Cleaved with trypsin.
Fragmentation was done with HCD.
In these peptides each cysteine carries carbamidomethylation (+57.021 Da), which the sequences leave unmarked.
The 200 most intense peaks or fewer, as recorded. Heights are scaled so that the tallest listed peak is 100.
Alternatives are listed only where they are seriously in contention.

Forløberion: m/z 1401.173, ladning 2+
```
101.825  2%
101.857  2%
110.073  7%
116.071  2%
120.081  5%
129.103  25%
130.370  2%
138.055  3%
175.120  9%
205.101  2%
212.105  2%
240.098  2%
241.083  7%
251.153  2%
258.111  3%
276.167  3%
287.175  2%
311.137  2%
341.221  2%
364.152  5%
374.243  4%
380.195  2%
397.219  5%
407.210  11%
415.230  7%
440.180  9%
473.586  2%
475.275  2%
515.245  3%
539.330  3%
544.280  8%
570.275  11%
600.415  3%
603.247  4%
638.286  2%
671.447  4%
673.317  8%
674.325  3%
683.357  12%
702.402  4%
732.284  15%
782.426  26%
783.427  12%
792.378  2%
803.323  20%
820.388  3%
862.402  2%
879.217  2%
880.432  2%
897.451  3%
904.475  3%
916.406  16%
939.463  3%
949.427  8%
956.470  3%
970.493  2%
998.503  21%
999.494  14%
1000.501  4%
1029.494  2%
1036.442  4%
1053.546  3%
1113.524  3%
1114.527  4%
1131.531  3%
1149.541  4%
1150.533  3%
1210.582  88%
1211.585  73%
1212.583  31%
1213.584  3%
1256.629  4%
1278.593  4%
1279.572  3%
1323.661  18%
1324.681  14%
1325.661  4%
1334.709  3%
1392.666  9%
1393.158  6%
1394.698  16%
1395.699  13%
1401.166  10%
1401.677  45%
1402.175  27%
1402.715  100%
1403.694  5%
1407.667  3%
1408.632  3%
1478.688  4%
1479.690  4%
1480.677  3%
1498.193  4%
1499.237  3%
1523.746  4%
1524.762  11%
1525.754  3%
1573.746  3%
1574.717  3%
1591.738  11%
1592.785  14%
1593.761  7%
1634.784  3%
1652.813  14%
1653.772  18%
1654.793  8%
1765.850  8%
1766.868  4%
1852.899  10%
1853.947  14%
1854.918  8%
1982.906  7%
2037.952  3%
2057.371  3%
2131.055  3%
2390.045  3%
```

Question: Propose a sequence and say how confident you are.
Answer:
1. GTKQEEFESIEEALPDTDVLYMTR | 99%

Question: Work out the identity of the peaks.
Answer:
175.120	y1
276.167	y2
407.210	y3
570.275	y4
683.357	y5
782.426	y6
897.451	y7
998.503	y8
1113.524	y9
1210.582	y10
1323.661	y11
1394.698	y12
1523.746	y13
1652.813	y14
1765.850	y15
1852.899	y16
287.175	b3
415.230	b4
544.280	b5
673.317	b6
820.388	b7
949.427	b8
1036.442	b9
1149.541	b10
1278.593	b11
1478.688	b13
1591.738	b14
880.432	y7-NH3
1634.784	y14-H2O
397.219	b4-H2O
1131.531	b10-H2O
1573.746	b14-H2O
1574.717	b14-NH3
1392.666	p-NH3 2+
1401.166	p 2+
240.098	QE-H2O internal
258.111	QE internal
364.152	FES internal
515.245	KQEE internal
120.081	imm F
674.325	b6 13C
783.427	y6 13C
1114.527	y9 13C
1211.585	y10 13C
1212.583	y10 13C2
1213.584	y10 13C3
1393.158	p-NH3 2+ 13C
1395.699	y12 13C
1479.690	b13 13C
1766.868	y15 13C